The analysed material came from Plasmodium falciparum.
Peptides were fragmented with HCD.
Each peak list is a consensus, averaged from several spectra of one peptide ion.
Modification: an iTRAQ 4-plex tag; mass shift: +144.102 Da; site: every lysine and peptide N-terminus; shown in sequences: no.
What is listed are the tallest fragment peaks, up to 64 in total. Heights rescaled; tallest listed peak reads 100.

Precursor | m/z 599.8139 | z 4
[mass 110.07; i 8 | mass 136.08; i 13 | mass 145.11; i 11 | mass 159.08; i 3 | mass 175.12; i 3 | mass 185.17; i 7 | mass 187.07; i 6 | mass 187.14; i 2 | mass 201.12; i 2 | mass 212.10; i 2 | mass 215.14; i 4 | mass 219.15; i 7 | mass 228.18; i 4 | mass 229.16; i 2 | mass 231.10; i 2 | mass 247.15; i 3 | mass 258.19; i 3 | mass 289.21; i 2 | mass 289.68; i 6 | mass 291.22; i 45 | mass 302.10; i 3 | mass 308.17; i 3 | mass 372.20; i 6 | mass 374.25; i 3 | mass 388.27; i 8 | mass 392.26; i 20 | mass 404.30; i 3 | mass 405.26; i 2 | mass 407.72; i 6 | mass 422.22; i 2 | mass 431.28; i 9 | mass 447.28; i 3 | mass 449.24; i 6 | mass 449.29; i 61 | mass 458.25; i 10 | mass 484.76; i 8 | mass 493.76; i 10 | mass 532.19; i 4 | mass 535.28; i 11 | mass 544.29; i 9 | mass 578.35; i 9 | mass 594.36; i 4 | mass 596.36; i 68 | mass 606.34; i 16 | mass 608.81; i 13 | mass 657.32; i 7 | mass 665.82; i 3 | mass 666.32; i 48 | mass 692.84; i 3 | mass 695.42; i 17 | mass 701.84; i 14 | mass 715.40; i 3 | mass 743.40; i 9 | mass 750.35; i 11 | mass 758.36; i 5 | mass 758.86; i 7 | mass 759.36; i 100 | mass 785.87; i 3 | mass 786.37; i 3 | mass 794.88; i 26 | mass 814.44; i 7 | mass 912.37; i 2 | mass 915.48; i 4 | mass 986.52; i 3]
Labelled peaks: 291.22 y1; 392.26 y2; 449.29 y3; 596.36 y4; 695.42 y5; 308.17 b1; 422.22 b2; 606.34 b4; 743.40 b5; 372.20 b5++; 814.44 b6; 407.72 b6++; 915.48 b7; 458.25 b7++; 986.52 b8; 493.76 b8++; 544.29 b9++; 608.81 b10++; 666.32 b11++; 701.84 b12++; 759.36 b13++; 794.88 b14++; 374.25 y2-H2O; 431.28 y3-H2O; 578.35 y4-H2O; 289.68 y4-H2O++; 449.24 b7-H2O++; 484.76 b8-H2O++; 657.32 b11-H2O++; 692.84 b12-H2O++; 750.35 b13-H2O++; 785.87 b14-H2O++; 786.37 b14-NH3++; 715.40 a5; 159.08 internal GT; 187.07 internal DA; 219.15 internal VF-CO; 231.10 internal TE; 247.15 internal VF; 302.10 internal DAD; 110.07 Imm-H; 136.08 Imm-Y; 145.11 tag ion
Putative peptide: YNLAHATATEDADALVFGTK
ID confidence: 0.99
Monoisotopic mass: 2395.2263 Da; Protein: Flap endonuclease 1 (FEN1, Q7K734); Protein positions: 171-190